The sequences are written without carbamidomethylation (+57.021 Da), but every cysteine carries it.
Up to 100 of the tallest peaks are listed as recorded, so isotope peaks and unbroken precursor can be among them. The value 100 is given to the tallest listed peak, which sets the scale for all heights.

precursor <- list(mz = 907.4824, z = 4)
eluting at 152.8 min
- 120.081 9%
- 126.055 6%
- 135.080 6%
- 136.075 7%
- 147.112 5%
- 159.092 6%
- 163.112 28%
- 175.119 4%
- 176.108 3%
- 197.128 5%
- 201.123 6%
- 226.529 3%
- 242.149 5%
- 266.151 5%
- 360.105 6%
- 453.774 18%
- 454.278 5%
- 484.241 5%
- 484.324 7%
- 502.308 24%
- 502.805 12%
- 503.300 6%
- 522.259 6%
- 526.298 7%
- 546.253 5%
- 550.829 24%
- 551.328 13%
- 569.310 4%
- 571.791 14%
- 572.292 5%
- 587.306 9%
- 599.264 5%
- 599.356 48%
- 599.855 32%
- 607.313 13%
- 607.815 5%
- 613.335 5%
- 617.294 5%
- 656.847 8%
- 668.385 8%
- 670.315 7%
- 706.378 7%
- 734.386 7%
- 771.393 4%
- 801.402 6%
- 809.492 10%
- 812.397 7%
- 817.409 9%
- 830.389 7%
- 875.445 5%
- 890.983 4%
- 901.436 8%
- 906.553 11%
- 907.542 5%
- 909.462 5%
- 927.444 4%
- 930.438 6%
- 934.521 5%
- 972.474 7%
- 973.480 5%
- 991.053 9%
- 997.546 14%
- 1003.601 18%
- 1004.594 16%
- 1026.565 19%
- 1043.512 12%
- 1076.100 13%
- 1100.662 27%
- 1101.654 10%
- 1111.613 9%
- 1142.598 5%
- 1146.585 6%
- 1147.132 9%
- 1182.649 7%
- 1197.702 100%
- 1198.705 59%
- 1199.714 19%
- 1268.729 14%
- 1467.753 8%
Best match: GSSGASVAAAAAAAVAVVESMVTATEVAPPPPPVEVPIR
Conf.: 0.90
Calculated monoisotopic mass: 3625.9025 Da
Error: -0.6 ppm
Bond coverage: 15 of 38
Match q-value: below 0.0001
Protein match: Chromodomain-helicase-DNA-binding protein 4 (CHD4, Q14839)
Residues: 220-258
Taxon: Homo sapiens
Order taken from the database: G1-V7, A16-V27, P33-E35, V36-I38
Annotation:
175.119 y1
197.128 int(PV)
201.123 int(VT)
242.149 int(VAA)
266.151 int(APP)
453.774 y8++
454.278 y8++ isotope
484.324 y4
502.308 y9++
502.805 y9++ isotope
546.253 b7
550.829 y10++
551.328 y10++ isotope
599.356 y11++
599.855 y11++ isotope
617.294 b8
670.315 b9-H2O
809.492 y7
812.397 b11-H2O
830.389 b11
901.436 b12
972.474 b13
973.480 b13 isotope
1003.601 y9
1043.512 b14
1100.662 y10
1142.598 b15
1197.702 y11
1198.705 y11 isotope
1199.714 y11 2nd isotope
1268.729 y12

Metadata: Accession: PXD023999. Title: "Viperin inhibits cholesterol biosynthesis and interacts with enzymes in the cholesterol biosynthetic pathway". The specimen is from Homo sapiens. Digestion was done with trypsin. Tandem mass spectra were obtained on Orbitrap Fusion by means of HCD fragmentation.